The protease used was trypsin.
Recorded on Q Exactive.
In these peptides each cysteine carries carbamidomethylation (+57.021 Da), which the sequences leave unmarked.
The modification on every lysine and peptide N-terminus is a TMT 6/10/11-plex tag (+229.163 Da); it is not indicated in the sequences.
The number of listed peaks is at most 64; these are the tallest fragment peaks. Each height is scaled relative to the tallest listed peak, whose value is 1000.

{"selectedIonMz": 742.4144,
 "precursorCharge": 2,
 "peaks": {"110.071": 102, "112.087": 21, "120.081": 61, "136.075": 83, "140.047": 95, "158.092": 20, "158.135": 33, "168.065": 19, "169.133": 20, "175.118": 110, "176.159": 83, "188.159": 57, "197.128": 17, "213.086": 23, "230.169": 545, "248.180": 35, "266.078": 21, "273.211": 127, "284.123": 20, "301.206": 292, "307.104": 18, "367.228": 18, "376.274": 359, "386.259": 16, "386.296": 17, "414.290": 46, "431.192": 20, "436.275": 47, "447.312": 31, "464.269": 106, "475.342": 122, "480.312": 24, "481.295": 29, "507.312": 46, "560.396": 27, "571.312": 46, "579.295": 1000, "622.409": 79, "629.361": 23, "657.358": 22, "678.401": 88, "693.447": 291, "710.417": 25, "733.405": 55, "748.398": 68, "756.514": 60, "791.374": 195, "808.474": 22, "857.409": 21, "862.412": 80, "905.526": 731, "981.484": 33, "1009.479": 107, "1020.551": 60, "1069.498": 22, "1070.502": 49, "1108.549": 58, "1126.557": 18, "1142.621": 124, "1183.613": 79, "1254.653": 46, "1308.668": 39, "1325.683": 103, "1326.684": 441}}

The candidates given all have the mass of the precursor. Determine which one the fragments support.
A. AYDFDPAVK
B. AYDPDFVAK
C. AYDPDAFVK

Answer C: AYDPDAFVK. Ion matches (b and y): 10 for A, 12 for B and 15 for C.

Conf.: firm, 99%
Fragment ions:
mz,ion
579.295,b3
905.526,y6
230.169,intact tag
376.274,y1
301.206,b1
693.447,y4
791.374,b5
273.211,a1
475.342,y2
1009.479,b7
464.269,b2
136.075,imm Y
862.412,b6
622.409,y3
1183.613,y8
120.081,imm F
1020.551,y7
1108.549,b8
733.405,prec-H2O^2+
436.275,a2
981.484,a7
213.086,int(DP)
808.474,y5
284.123,int(PDA)
431.192,int(PDAF)